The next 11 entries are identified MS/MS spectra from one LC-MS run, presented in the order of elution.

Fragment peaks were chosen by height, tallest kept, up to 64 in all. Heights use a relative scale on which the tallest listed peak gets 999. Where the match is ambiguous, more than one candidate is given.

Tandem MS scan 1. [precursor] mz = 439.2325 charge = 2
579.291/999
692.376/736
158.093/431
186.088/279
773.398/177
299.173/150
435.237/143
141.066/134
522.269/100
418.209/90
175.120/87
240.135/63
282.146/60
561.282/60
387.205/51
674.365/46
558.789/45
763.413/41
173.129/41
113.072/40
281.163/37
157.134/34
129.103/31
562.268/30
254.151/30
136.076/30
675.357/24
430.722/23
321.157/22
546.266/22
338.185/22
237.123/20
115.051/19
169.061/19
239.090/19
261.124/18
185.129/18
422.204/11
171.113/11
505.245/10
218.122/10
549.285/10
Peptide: NALGSPYR
ID confidence: 0.99
Not ruled out: nothing close
Fragment ions:
579.291/999 [y5]
692.376/736 [y6]
158.093/431 [a2]
186.088/279 [b2]
773.398/177 [none]
299.173/150 [b3]
435.237/143 [y3]
141.066/134 [none]
522.269/100 [y4]
418.209/90 [y3-NH3]
175.120/87 [y1]
240.135/63 [none]
282.146/60 [b3-NH3]
561.282/60 [y5-H2O]
387.205/51 [none]
674.365/46 [y6-H2O]
558.789/45 [none]
763.413/41 [y7]
173.129/41 [none]
113.072/40 [none]
281.163/37 [b3-H2O]
157.134/34 [int(AL-CO)]
129.103/31 [none]
562.268/30 [y5-NH3]
254.151/30 [none]
136.076/30 [imm(Y)]
675.357/24 [none]
430.722/23 [precursor-NH3 2+]
321.157/22 [y2-NH3]
546.266/22 [none]
338.185/22 [y2]
237.123/20 [none]
115.051/19 [none]
169.061/19 [b2-NH3]
239.090/19 [none]
261.124/18 [int(PY)]
185.129/18 [int(AL)]
422.204/11 [none]
171.113/11 [int(LG)]
505.245/10 [y4-NH3]
218.122/10 [none]
549.285/10 [none]

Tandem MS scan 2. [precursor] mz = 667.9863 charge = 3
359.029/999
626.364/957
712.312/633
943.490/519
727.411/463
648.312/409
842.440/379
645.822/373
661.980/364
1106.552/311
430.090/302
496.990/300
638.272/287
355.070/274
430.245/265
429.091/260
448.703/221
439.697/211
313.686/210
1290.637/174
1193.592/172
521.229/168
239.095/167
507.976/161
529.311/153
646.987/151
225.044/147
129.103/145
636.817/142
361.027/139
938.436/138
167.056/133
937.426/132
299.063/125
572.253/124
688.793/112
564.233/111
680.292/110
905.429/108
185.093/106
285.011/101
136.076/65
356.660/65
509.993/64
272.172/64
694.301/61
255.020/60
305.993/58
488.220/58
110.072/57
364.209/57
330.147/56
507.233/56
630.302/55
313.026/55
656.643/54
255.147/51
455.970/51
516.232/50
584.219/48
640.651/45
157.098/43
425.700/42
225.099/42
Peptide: KPM(+15.99)DSHPSYTDTPVSAPR
ID confidence: 0.99
Not ruled out: nothing close
Fragment ions:
359.029/999 [none]
626.364/957 [y6]
712.312/633 [b6]
943.490/519 [y9]
727.411/463 [y7]
648.312/409 [b6-CH4SO]
842.440/379 [y8]
645.822/373 [y12 2+]
661.980/364 [precursor-H2O 3+]
1106.552/311 [y10]
430.090/302 [none]
496.990/300 [none]
638.272/287 [b11 2+]
355.070/274 [none]
430.245/265 [y4]
429.091/260 [none]
448.703/221 [b8 2+]
439.697/211 [b8-H2O 2+]
313.686/210 [y6 2+]
1290.637/174 [y12]
1193.592/172 [y11]
521.229/168 [b9-H2O 2+]
239.095/167 [none]
507.976/161 [none]
529.311/153 [y5]
646.987/151 [none]
225.044/147 [none]
129.103/145 [none]
636.817/142 [y12-H2O 2+]
361.027/139 [none]
938.436/138 [none]
167.056/133 [none]
937.426/132 [y17 2+]
299.063/125 [none]
572.253/124 [none]
688.793/112 [b12 2+]
564.233/111 [int(PSYTD)]
680.292/110 [none]
905.429/108 [y17-CH4SO 2+]
185.093/106 [int(PS)]
285.011/101 [none]
136.076/65 [imm(Y)]
356.660/65 [b6 2+]
509.993/64 [none]
272.172/64 [y2]
694.301/61 [b6-H2O]
255.020/60 [none]
305.993/58 [none]
488.220/58 [b4]
110.072/57 [imm(H)]
364.209/57 [y7 2+]
330.147/56 [none]
507.233/56 [none]
630.302/55 [none]
313.026/55 [none]
656.643/54 [none]
255.147/51 [y2-NH3]
455.970/51 [none]
516.232/50 [none]
584.219/48 [int(PM(+15.99)DSH)]
640.651/45 [none]
157.098/43 [int(PS-CO)]
425.700/42 [none]
225.099/42 [int(SH)]

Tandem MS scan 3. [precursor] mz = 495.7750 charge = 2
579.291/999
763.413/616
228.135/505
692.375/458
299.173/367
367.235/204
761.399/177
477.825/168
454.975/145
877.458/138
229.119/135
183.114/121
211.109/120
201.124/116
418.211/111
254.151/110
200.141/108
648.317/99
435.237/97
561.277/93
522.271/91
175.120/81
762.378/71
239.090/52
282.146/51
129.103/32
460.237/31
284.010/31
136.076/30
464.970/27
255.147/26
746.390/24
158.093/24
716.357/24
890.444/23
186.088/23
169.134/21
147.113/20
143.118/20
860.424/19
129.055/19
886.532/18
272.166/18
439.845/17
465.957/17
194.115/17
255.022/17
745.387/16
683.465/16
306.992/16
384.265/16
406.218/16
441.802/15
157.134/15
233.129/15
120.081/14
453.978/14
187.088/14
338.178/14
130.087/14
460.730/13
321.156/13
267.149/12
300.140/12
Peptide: LNALGSPYR
ID confidence: 0.99
Not ruled out: nothing close
Fragment ions:
579.291/999 [y5]
763.413/616 [y7]
228.135/505 [b2]
692.375/458 [y6]
299.173/367 [b3]
367.235/204 [none]
761.399/177 [none]
477.825/168 [none]
454.975/145 [none]
877.458/138 [y8]
229.119/135 [none]
183.114/121 [none]
211.109/120 [b2-NH3]
201.124/116 [none]
418.211/111 [y3-NH3]
254.151/110 [none]
200.141/108 [a2]
648.317/99 [none]
435.237/97 [y3]
561.277/93 [y5-H2O]
522.271/91 [y4]
175.120/81 [y1]
762.378/71 [none]
239.090/52 [none]
282.146/51 [b3-NH3]
129.103/32 [none]
460.237/31 [none]
284.010/31 [none]
136.076/30 [imm(Y)]
464.970/27 [none]
255.147/26 [none]
746.390/24 [y7-NH3]
158.093/24 [y1-NH3]
716.357/24 [none]
890.444/23 [none]
186.088/23 [int(NA)]
169.134/21 [none]
147.113/20 [none]
143.118/20 [none]
860.424/19 [y8-NH3]
129.055/19 [none]
886.532/18 [none]
272.166/18 [none]
439.845/17 [none]
465.957/17 [none]
194.115/17 [none]
255.022/17 [none]
745.387/16 [none]
683.465/16 [none]
306.992/16 [none]
384.265/16 [none]
406.218/16 [none]
441.802/15 [none]
157.134/15 [none]
233.129/15 [none]
120.081/14 [none]
453.978/14 [none]
187.088/14 [none]
338.178/14 [none]
130.087/14 [none]
460.730/13 [none]
321.156/13 [y2-NH3]
267.149/12 [none]
300.140/12 [none]

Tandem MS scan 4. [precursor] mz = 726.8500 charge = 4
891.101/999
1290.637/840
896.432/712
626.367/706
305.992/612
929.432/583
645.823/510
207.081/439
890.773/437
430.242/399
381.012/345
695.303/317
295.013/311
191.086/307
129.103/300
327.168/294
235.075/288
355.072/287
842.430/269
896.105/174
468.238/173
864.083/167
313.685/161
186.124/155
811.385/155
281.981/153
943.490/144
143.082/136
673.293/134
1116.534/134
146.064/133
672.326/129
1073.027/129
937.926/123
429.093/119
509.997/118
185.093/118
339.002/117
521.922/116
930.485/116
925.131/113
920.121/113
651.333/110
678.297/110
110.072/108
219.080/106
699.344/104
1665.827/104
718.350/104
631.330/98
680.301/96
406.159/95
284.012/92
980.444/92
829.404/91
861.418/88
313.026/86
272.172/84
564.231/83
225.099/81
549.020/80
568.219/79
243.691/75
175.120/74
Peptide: M(+15.99)SPSAALSTGKPMDSHPSYTDTPVSAPR
ID confidence: 0.85
Not ruled out: nothing close
Fragment ions:
891.101/999 [y26 3+ isotope]
1290.637/840 [y12]
896.432/712 [none]
626.367/706 [y6]
305.992/612 [none]
929.432/583 [y17 2+]
645.823/510 [y12 2+]
207.081/439 [a2]
890.773/437 [y26 3+]
430.242/399 [y4]
381.012/345 [none]
695.303/317 [none]
295.013/311 [none]
191.086/307 [none]
129.103/300 [none]
327.168/294 [int(PSAA)]
235.075/288 [b2]
355.072/287 [none]
842.430/269 [y8]
896.105/174 [none]
468.238/173 [none]
864.083/167 [none]
313.685/161 [y6 2+]
186.124/155 [none]
811.385/155 [none]
281.981/153 [none]
943.490/144 [y9]
143.082/136 [none]
673.293/134 [none]
1116.534/134 [none]
146.064/133 [none]
672.326/129 [none]
1073.027/129 [none]
937.926/123 [none]
429.093/119 [none]
509.997/118 [none]
185.093/118 [none]
339.002/117 [none]
521.922/116 [none]
930.485/116 [none]
925.131/113 [none]
920.121/113 [none]
651.333/110 [none]
678.297/110 [none]
110.072/108 [imm(H)]
219.080/106 [none]
699.344/104 [none]
1665.827/104 [none]
718.350/104 [none]
631.330/98 [none]
680.301/96 [none]
406.159/95 [none]
284.012/92 [none]
980.444/92 [none]
829.404/91 [y24 3+]
861.418/88 [none]
313.026/86 [none]
272.172/84 [y2]
564.231/83 [int(PSYTD)]
225.099/81 [none]
549.020/80 [none]
568.219/79 [int(PMDSH)]
243.691/75 [none]
175.120/74 [y1]

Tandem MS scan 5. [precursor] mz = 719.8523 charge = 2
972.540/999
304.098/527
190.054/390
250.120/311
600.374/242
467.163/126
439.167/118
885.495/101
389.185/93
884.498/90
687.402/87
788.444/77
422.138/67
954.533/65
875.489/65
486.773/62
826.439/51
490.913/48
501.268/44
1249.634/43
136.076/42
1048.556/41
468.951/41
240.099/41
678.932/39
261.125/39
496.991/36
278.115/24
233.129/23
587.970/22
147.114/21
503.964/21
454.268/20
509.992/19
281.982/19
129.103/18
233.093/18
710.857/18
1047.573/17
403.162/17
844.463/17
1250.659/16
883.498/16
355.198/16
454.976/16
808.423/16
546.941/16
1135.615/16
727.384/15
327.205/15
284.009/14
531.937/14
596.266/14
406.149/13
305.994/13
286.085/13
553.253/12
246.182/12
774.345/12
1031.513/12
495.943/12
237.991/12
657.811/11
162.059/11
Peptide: (+42.01)-M(+15.99)NYPSTSPGSLVK
ID confidence: 0.99
Not ruled out: nothing close
Fragment ions:
972.540/999 [y10]
304.098/527 [b2]
190.054/390 [b1]
250.120/311 [int(NY-CO)]
600.374/242 [y6]
467.163/126 [b3]
439.167/118 [a3]
885.495/101 [none]
389.185/93 [none]
884.498/90 [none]
687.402/87 [y7]
788.444/77 [y8]
422.138/67 [none]
954.533/65 [y10-H2O]
875.489/65 [y9]
486.773/62 [y10 2+]
826.439/51 [none]
490.913/48 [none]
501.268/44 [none]
1249.634/43 [y12]
136.076/42 [imm(Y)]
1048.556/41 [none]
468.951/41 [none]
240.099/41 [b2-CH4SO]
678.932/39 [none]
261.125/39 [int(YP)]
496.991/36 [none]
278.115/24 [int(NY)]
233.129/23 [int(YP-CO)]
587.970/22 [none]
147.114/21 [y1]
503.964/21 [none]
454.268/20 [int(PGSLV)]
509.992/19 [none]
281.982/19 [none]
129.103/18 [y1-H2O]
233.093/18 [none]
710.857/18 [none]
1047.573/17 [none]
403.162/17 [b3-CH4SO]
844.463/17 [none]
1250.659/16 [none]
883.498/16 [none]
355.198/16 [int(PGSL)]
454.976/16 [none]
808.423/16 [none]
546.941/16 [none]
1135.615/16 [y11]
727.384/15 [none]
327.205/15 [none]
284.009/14 [none]
531.937/14 [none]
596.266/14 [none]
406.149/13 [none]
305.994/13 [none]
286.085/13 [b2-H2O]
553.253/12 [none]
246.182/12 [y2]
774.345/12 [none]
1031.513/12 [none]
495.943/12 [none]
237.991/12 [none]
657.811/11 [none]
162.059/11 [a1]

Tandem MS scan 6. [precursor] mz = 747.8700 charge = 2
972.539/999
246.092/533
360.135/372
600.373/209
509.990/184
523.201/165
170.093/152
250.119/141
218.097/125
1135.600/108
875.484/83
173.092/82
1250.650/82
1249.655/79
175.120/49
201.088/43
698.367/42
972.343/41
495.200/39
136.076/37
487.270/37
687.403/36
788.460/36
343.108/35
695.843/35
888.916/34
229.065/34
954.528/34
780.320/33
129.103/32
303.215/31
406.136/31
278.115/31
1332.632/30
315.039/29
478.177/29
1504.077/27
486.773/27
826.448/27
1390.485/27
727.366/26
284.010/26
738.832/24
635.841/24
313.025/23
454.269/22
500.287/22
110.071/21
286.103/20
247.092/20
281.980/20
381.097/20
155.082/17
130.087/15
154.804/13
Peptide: NMNYPSTSPGSLVK
ID confidence: 0.99
Not ruled out: nothing close
Fragment ions:
972.539/999 [y10]
246.092/533 [b2]
360.135/372 [b3]
600.373/209 [y6]
509.990/184 [none]
523.201/165 [b4]
170.093/152 [none]
250.119/141 [int(NY-CO)]
218.097/125 [a2]
1135.600/108 [y11]
875.484/83 [y9]
173.092/82 [none]
1250.650/82 [y12 isotope]
1249.655/79 [y12]
175.120/49 [none]
201.088/43 [none]
698.367/42 [none]
972.343/41 [none]
495.200/39 [none]
136.076/37 [imm(Y)]
487.270/37 [none]
687.403/36 [y7]
788.460/36 [y8]
343.108/35 [b3-NH3]
695.843/35 [none]
888.916/34 [none]
229.065/34 [b2-NH3]
954.528/34 [y10-H2O]
780.320/33 [none]
129.103/32 [y1-H2O]
303.215/31 [none]
406.136/31 [none]
278.115/31 [int(NY)]
1332.632/30 [none]
315.039/29 [none]
478.177/29 [none]
1504.077/27 [none]
486.773/27 [y10 2+]
826.448/27 [none]
1390.485/27 [none]
727.366/26 [none]
284.010/26 [none]
738.832/24 [none]
635.841/24 [none]
313.025/23 [none]
454.269/22 [int(PGSLV)]
500.287/22 [none]
110.071/21 [none]
286.103/20 [none]
247.092/20 [none]
281.980/20 [none]
381.097/20 [none]
155.082/17 [int(PG)]
130.087/15 [y1-NH3]
154.804/13 [none]

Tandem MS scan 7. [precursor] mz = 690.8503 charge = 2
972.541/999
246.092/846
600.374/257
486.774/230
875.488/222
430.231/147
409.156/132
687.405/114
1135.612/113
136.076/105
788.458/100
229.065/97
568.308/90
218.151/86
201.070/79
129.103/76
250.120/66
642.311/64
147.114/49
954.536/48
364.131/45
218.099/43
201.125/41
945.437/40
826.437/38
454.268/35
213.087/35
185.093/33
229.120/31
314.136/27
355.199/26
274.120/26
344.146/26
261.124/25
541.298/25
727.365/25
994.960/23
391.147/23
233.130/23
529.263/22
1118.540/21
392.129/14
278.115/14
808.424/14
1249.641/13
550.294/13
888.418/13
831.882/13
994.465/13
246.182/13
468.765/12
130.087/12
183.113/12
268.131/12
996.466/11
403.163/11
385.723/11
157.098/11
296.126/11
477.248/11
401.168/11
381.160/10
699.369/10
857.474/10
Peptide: MNYPSTSPGSLVK
ID confidence: 0.99
Not ruled out: nothing close
Fragment ions:
972.541/999 [y10]
246.092/846 [b2]
600.374/257 [y6]
486.774/230 [y10 2+]
875.488/222 [y9]
430.231/147 [none]
409.156/132 [b3]
687.405/114 [y7]
1135.612/113 [y11]
136.076/105 [imm(Y)]
788.458/100 [y8]
229.065/97 [b2-NH3]
568.308/90 [y11 2+]
218.151/86 [none]
201.070/79 [none]
129.103/76 [y1-H2O]
250.120/66 [int(NY-CO)]
642.311/64 [none]
147.114/49 [y1]
954.536/48 [y10-H2O]
364.131/45 [none]
218.099/43 [a2]
201.125/41 [int(SL)]
945.437/40 [none]
826.437/38 [none]
454.268/35 [int(PGSLV)]
213.087/35 [none]
185.093/33 [int(PS)]
229.120/31 [none]
314.136/27 [none]
355.199/26 [int(PGSL)]
274.120/26 [none]
344.146/26 [none]
261.124/25 [int(YP)]
541.298/25 [none]
727.365/25 [none]
994.960/23 [none]
391.147/23 [b3-H2O]
233.130/23 [int(YP-CO)]
529.263/22 [none]
1118.540/21 [none]
392.129/14 [b3-NH3]
278.115/14 [int(NY)]
808.424/14 [none]
1249.641/13 [y12]
550.294/13 [none]
888.418/13 [none]
831.882/13 [none]
994.465/13 [none]
246.182/13 [y2]
468.765/12 [none]
130.087/12 [y1-NH3]
183.113/12 [int(SL-H2O)]
268.131/12 [none]
996.466/11 [none]
403.163/11 [none]
385.723/11 [y8-H2O 2+]
157.098/11 [int(PS-CO)]
296.126/11 [none]
477.248/11 [none]
401.168/11 [none]
381.160/10 [a3]
699.369/10 [none]
857.474/10 [y9-H2O]

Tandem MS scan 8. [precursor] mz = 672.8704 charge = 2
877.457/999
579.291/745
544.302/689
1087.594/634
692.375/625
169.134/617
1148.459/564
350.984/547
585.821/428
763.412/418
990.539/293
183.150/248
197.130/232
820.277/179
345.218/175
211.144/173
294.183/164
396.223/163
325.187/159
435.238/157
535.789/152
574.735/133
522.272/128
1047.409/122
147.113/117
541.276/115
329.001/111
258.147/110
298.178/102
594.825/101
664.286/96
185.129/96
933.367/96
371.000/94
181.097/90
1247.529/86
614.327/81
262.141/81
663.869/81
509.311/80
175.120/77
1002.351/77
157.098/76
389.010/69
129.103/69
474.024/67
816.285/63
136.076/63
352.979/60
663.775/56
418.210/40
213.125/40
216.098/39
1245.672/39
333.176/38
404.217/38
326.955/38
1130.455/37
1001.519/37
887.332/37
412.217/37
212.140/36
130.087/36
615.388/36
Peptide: VGTPLNALGSPYR
ID confidence: 0.99
Not ruled out: nothing close
Fragment ions:
877.457/999 [y8]
579.291/745 [y5]
544.302/689 [y10 2+]
1087.594/634 [y10]
692.375/625 [y6]
169.134/617 [none]
1148.459/564 [none]
350.984/547 [none]
585.821/428 [y11-H2O 2+]
763.412/418 [y7]
990.539/293 [y9]
183.150/248 [int(PL-CO)]
197.130/232 [none]
820.277/179 [none]
345.218/175 [none]
211.144/173 [int(PL)]
294.183/164 [none]
396.223/163 [int(PLNA)]
325.187/159 [int(PLN)]
435.238/157 [y3]
535.789/152 [y10-NH3 2+]
574.735/133 [none]
522.272/128 [y4]
1047.409/122 [none]
147.113/117 [none]
541.276/115 [none]
329.001/111 [none]
258.147/110 [b3]
298.178/102 [none]
594.825/101 [y11 2+]
664.286/96 [none]
185.129/96 [int(AL)]
933.367/96 [none]
371.000/94 [none]
181.097/90 [none]
1247.529/86 [none]
614.327/81 [y12-H2O 2+]
262.141/81 [none]
663.869/81 [precursor-H2O 2+]
509.311/80 [int(PLNAL)]
175.120/77 [y1]
1002.351/77 [none]
157.098/76 [b2]
389.010/69 [none]
129.103/69 [a2]
474.024/67 [none]
816.285/63 [none]
136.076/63 [imm(Y)]
352.979/60 [none]
663.775/56 [none]
418.210/40 [y3-NH3]
213.125/40 [none]
216.098/39 [none]
1245.672/39 [y12]
333.176/38 [none]
404.217/38 [none]
326.955/38 [none]
1130.455/37 [none]
1001.519/37 [none]
887.332/37 [none]
412.217/37 [none]
212.140/36 [none]
130.087/36 [none]
615.388/36 [none]

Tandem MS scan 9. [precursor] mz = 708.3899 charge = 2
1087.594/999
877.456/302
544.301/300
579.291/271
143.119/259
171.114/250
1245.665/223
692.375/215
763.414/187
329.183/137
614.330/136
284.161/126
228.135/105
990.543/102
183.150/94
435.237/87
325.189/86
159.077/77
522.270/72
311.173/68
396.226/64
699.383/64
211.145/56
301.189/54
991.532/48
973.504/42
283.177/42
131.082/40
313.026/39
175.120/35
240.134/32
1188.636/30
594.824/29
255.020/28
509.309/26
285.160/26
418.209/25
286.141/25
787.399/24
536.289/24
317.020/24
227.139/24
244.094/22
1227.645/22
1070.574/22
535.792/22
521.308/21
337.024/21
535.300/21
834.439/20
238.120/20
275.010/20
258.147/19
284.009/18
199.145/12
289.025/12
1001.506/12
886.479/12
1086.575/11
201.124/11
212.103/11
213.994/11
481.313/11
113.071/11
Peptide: AVGTPLNALGSPYR
ID confidence: 0.99
Not ruled out: nothing close
Fragment ions:
1087.594/999 [y10]
877.456/302 [y8]
544.301/300 [y10 2+]
579.291/271 [y5]
143.119/259 [a2]
171.114/250 [b2]
1245.665/223 [y12]
692.375/215 [y6]
763.414/187 [y7]
329.183/137 [b4]
614.330/136 [y12-H2O 2+]
284.161/126 [none]
228.135/105 [b3]
990.543/102 [y9]
183.150/94 [int(PL-CO)]
435.237/87 [y3]
325.189/86 [int(PLN)]
159.077/77 [int(GT)]
522.270/72 [y4]
311.173/68 [b4-H2O]
396.226/64 [int(PLNA)]
699.383/64 [precursor-H2O 2+]
211.145/56 [int(PL)]
301.189/54 [a4]
991.532/48 [none]
973.504/42 [none]
283.177/42 [none]
131.082/40 [int(GT-CO)]
313.026/39 [none]
175.120/35 [y1]
240.134/32 [int(VGT-H2O)]
1188.636/30 [y11]
594.824/29 [y11 2+]
255.020/28 [none]
509.309/26 [int(PLNAL)]
285.160/26 [none]
418.209/25 [y3-NH3]
286.141/25 [none]
787.399/24 [none]
536.289/24 [y10-NH3 2+ isotope]
317.020/24 [none]
227.139/24 [none]
244.094/22 [none]
1227.645/22 [y12-H2O]
1070.574/22 [y10-NH3]
535.792/22 [y10-NH3 2+]
521.308/21 [b6-H2O]
337.024/21 [none]
535.300/21 [y10-H2O 2+]
834.439/20 [none]
238.120/20 [none]
275.010/20 [none]
258.147/19 [int(VGT)]
284.009/18 [none]
199.145/12 [none]
289.025/12 [none]
1001.506/12 [none]
886.479/12 [none]
1086.575/11 [none]
201.124/11 [none]
212.103/11 [none]
213.994/11 [none]
481.313/11 [none]
113.071/11 [none]

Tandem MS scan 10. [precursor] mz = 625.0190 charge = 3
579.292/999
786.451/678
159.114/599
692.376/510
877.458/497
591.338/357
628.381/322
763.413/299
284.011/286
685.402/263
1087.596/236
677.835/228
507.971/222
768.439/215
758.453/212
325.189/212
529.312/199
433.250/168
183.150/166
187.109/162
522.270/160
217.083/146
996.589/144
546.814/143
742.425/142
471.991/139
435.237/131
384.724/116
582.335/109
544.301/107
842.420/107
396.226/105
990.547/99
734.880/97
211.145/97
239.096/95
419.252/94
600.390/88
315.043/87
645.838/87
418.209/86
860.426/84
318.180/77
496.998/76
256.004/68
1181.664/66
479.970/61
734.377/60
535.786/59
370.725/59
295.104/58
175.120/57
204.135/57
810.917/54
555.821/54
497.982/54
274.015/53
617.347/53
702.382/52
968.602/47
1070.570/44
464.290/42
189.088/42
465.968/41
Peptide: RTLSAVGTPLNALGSPYR
ID confidence: 0.99
Not ruled out: nothing close
Fragment ions:
579.292/999 [y5]
786.451/678 [b8]
159.114/599 [none]
692.376/510 [y6]
877.458/497 [y8]
591.338/357 [b12 2+]
628.381/322 [b6]
763.413/299 [y7]
284.011/286 [none]
685.402/263 [b7]
1087.596/236 [y10]
677.835/228 [none]
507.971/222 [none]
768.439/215 [b16 2+]
758.453/212 [a8]
325.189/212 [int(PLN)]
529.312/199 [b5]
433.250/168 [b9-H2O 2+]
183.150/166 [int(PL-CO)]
187.109/162 [none]
522.270/160 [y4]
217.083/146 [none]
996.589/144 [b10]
546.814/143 [b11-H2O 2+]
742.425/142 [none]
471.991/139 [none]
435.237/131 [y3]
384.724/116 [b8-H2O 2+]
582.335/109 [b12-H2O 2+]
544.301/107 [y10 2+]
842.420/107 [none]
396.226/105 [int(PLNA)]
990.547/99 [y9]
734.880/97 [none]
211.145/97 [int(PL)]
239.096/95 [none]
419.252/94 [none]
600.390/88 [a6]
315.043/87 [none]
645.838/87 [none]
418.209/86 [y3-NH3]
860.426/84 [y8-NH3]
318.180/77 [none]
496.998/76 [none]
256.004/68 [none]
1181.664/66 [b12]
479.970/61 [none]
734.377/60 [none]
535.786/59 [y10-NH3 2+]
370.725/59 [none]
295.104/58 [none]
175.120/57 [y1]
204.135/57 [none]
810.917/54 [none]
555.821/54 [b11 2+]
497.982/54 [none]
274.015/53 [none]
617.347/53 [none]
702.382/52 [none]
968.602/47 [none]
1070.570/44 [y10-NH3]
464.290/42 [none]
189.088/42 [none]
465.968/41 [none]

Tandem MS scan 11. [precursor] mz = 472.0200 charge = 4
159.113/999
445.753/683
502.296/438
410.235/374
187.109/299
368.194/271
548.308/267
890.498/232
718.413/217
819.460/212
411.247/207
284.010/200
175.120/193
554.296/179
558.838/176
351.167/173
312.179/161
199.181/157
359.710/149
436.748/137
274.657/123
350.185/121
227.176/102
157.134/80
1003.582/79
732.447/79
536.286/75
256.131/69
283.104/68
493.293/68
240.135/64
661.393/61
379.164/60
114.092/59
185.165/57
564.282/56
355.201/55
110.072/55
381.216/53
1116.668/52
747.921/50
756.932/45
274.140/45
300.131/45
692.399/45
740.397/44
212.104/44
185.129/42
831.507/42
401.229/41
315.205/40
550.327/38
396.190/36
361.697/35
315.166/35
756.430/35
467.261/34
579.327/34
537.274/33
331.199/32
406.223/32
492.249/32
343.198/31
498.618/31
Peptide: IDVRDGILLATGLHVHR
ID confidence: 0.90
Not ruled out: nothing close
Fragment ions:
159.113/999 [none]
445.753/683 [y8 2+]
502.296/438 [y9 2+]
410.235/374 [y7 2+]
187.109/299 [none]
368.194/271 [none]
548.308/267 [y4]
890.498/232 [y8]
718.413/217 [y6]
819.460/212 [y7]
411.247/207 [y3]
284.010/200 [none]
175.120/193 [y1]
554.296/179 [none]
558.838/176 [y10 2+]
351.167/173 [none]
312.179/161 [y2]
199.181/157 [int(IL-CO)]
359.710/149 [y6 2+]
436.748/137 [y8-H2O 2+]
274.657/123 [y4 2+]
350.185/121 [none]
227.176/102 [int(IL)]
157.134/80 [int(LA-CO)]
1003.582/79 [y9]
732.447/79 [none]
536.286/75 [none]
256.131/69 [none]
283.104/68 [none]
493.293/68 [y9-H2O 2+]
240.135/64 [none]
661.393/61 [y5]
379.164/60 [none]
114.092/59 [none]
185.165/57 [none]
564.282/56 [none]
355.201/55 [none]
110.072/55 [imm(H)]
381.216/53 [none]
1116.668/52 [y10]
747.921/50 [none]
756.932/45 [none]
274.140/45 [none]
300.131/45 [none]
692.399/45 [y13-H2O 2+]
740.397/44 [none]
212.104/44 [none]
185.129/42 [int(LA)]
831.507/42 [none]
401.229/41 [y7-H2O 2+]
315.205/40 [none]
550.327/38 [y10-NH3 2+]
396.190/36 [none]
361.697/35 [none]
315.166/35 [none]
756.430/35 [none]
467.261/34 [b4-NH3]
579.327/34 [none]
537.274/33 [none]
331.199/32 [y5 2+]
406.223/32 [none]
492.249/32 [none]
343.198/31 [int(LATG)]
498.618/31 [none]

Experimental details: The sample was taken from Homo sapiens. Precursor fragmentation: HCD.